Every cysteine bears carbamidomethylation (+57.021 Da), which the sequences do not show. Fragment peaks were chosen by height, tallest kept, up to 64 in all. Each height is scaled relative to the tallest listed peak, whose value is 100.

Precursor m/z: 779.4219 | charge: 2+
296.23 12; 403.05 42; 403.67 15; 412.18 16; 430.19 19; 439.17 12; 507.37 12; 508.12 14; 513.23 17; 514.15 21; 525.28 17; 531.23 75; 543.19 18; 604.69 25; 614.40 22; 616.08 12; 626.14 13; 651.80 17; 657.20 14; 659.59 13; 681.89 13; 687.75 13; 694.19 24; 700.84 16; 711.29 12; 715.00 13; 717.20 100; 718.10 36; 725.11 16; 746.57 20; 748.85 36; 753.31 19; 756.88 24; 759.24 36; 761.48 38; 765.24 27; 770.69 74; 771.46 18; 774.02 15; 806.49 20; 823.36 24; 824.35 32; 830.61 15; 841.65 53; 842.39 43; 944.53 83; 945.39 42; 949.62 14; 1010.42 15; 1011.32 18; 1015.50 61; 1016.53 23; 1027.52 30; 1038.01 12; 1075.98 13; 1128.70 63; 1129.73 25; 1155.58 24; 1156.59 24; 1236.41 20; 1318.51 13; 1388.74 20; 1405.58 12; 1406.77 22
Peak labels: y3 = 403.05, y4 = 531.23, y5 = 717.20, y6 = 830.61, y7 = 944.53, y8 = 1015.50, y9 = 1128.70, b5 = 430.19, b6 = 543.19, b7 = 614.40, b9 = 841.65, b10 = 1027.52, b11 = 1155.58, b12 = 1318.51, b13 = 1405.58, y4-H2O = 513.23, y4-NH3 = 514.15, b5-H2O = 412.18, b6-H2O = 525.28, b8-NH3 = 711.29, b9-H2O = 823.36, b10-NH3 = 1010.42, b13-NH3 = 1388.74, p-H2O(2+) = 770.69, y5 13C = 718.10, y7 13C = 945.39, y8 13C = 1016.53, y9 13C = 1129.73
Putative IDs:
#1 AASSLLANLWQYSK[+6.0201] (0.99)
Error: -0.1 ppm | Matched intensity: 58% | Bonds covered: 9 of 13 | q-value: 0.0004 | Protein: Plakophilin-3 (Pkp3, Q9QY23) | Position in protein: 766-779 | Precursor neutral mass: 1556.829 Da | Order taken from the database: A1-L5

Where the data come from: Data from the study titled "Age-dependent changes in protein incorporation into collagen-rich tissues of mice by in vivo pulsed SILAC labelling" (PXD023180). The analysed material came from Mus musculus. Sample details: treatment: pulsed SILAC heavy lysine diet. The protease here was trypsin. Fragmentation was done with CID. Fragment masses are of low resolution, good to about 0.5 m/z.